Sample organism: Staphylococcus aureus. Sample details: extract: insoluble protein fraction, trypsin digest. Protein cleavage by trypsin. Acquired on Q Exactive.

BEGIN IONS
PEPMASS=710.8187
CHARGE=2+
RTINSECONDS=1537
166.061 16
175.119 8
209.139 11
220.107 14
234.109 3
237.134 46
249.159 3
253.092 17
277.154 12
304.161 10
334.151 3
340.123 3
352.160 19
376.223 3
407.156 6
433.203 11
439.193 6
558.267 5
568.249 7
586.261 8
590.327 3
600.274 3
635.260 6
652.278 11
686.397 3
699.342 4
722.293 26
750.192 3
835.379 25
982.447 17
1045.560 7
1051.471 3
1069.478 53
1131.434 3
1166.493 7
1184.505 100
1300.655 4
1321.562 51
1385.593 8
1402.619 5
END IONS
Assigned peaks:
y1 +R: 175.119
y2 +E: 304.161
y3 +E: 433.203
y5 +SD: 635.260
y6 +S: 722.293
y7 +I: 835.379
y8 +F: 982.447
y9 +S: 1069.478
y10 +D: 1184.505
y11 +H: 1321.562
b2 +VH: 237.134
b3 +D: 352.160
b4 +S: 439.193
b5 +F: 586.261
b6 +I: 699.342
y9-H2O: 1051.471
y10-H2O: 1166.493
y11-H2O++: 652.278
b3-H2O: 334.151
b5-H2O: 568.249
a2: 209.139
a5: 558.267
int(HD): 253.092
int(HDS): 340.123
Likeliest peptide: VHDSFISSDEER
Estimated confidence: very strong
Formula: C59H89N17O24
Calculated mass: 1419.6266 Da
Error: -2.7 ppm
Share of listed intensity explained: 83%
Cleavages seen: 10 of 11
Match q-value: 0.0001
Protein: NAD kinase (nadK, P65776)
Position in protein: 258-269
Precursor neutral mass: 1419.623 Da
Residues whose order the peaks leave open: S8-D9